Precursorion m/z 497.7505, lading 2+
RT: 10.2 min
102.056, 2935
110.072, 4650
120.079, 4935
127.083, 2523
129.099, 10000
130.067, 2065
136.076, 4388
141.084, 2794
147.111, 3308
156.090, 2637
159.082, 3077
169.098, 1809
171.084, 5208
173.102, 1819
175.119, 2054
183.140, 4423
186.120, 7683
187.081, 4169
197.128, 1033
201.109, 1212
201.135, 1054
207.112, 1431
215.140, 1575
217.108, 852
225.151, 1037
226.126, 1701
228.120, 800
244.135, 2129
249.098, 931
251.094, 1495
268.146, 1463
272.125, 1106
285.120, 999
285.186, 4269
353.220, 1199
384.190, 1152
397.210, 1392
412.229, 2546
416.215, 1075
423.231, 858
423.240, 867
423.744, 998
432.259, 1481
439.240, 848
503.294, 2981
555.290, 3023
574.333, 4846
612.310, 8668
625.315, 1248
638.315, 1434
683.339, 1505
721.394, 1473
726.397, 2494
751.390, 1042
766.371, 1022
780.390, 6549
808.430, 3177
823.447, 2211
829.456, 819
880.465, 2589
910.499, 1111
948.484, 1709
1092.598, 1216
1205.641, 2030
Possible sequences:
  GESFAASVAR, probability 90%
Mods: none; Elemental formula: C42H67N13O15; Precursor mass error: -1.5 ppm
Peak labels:
175.119 → y1
432.259 → y4
503.294 → y5
574.333 → y6
721.394 → y7
808.430 → y8
102.056 → Imm-E
120.079 → Imm-F

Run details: enzyme=trypsin.